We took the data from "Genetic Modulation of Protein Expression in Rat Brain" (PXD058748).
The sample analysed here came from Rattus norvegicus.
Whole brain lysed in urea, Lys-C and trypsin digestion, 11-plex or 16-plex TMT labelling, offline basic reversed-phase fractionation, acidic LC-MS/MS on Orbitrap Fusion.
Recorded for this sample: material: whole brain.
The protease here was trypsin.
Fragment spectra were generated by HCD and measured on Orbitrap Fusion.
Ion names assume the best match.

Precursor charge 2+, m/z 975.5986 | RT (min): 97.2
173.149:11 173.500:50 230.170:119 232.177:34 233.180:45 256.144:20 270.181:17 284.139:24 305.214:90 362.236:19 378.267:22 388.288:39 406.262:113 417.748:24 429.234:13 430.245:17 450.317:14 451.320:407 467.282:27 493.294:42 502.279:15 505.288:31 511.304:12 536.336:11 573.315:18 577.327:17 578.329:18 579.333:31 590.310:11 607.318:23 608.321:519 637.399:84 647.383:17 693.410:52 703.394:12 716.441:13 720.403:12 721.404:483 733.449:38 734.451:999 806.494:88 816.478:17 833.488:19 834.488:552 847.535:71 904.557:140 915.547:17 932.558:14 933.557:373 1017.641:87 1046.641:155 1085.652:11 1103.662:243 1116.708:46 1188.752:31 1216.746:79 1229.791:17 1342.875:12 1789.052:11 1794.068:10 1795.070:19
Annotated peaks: y1 +K[TMTpro] 451.320 | y2 +W 637.399 | y3 +P 734.451 | y4 +L 847.535 | y5 +G 904.557 | y6 +L 1017.641 | y7 +V 1116.708 | y8 +I 1229.791 | y9 +L 1342.875 | b1 +[TMTpro]-T 406.262 | b2 +S 493.294 | b3 +D 608.321 | b4 +L 721.404 | b5 +I 834.488 | b6 +V 933.557 | b7 +L 1046.641 | b8 +G 1103.662 | b9 +L 1216.746 | y3-H2O 716.441 | b3-H2O 590.310 | b4-H2O 703.394 | b5-H2O 816.478 | b6-H2O 915.547 | b8-H2O 1085.652 | a1 378.267 | a4 693.410 | a5 806.494 | a9 1188.752 | int(PW-CO) 256.144 | int(VLG) 270.181 | int(PW) 284.139 | int(SDLI) 429.234 | intact tag 305.214
Top candidate: [TMTpro]-TSDLIVLGLPWK[TMTpro]
Confidence: 0.99
Molecular formula: C80[13C]14H154N16[15N]4O23 | Error: -1.0 ppm | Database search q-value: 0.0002 | Protein match: TAR DNA-binding protein 43 (Tardbp, A0A8I6GLU8) | Species: Rattus norvegicus | Neutral mass: 1949.183 Da | Order not fixed by the main ion series: none